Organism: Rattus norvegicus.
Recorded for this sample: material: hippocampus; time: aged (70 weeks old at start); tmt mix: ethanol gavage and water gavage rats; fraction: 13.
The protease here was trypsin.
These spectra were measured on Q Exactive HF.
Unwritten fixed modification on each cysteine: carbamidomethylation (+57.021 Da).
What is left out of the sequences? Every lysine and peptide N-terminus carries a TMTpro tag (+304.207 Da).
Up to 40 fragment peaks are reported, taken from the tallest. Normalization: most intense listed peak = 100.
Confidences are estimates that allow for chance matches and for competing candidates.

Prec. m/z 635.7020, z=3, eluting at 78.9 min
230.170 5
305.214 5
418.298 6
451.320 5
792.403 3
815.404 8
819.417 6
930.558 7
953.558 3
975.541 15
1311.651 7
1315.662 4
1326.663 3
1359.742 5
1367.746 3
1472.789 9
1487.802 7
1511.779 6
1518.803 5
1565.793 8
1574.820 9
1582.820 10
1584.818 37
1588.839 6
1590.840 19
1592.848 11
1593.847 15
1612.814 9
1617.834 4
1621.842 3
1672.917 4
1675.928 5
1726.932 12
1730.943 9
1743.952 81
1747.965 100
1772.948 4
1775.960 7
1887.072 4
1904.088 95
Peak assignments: y1 (451.320), y6 (953.558), y10 (1359.742), y11 (1487.802), b1 (418.298), b10 (1367.746), whole tag (305.214)
Rank 1: LQGVLDSTLNSK, carrying a sodium ion in place of a proton (+21.982 Da) at an undetermined site (confidence 0.40)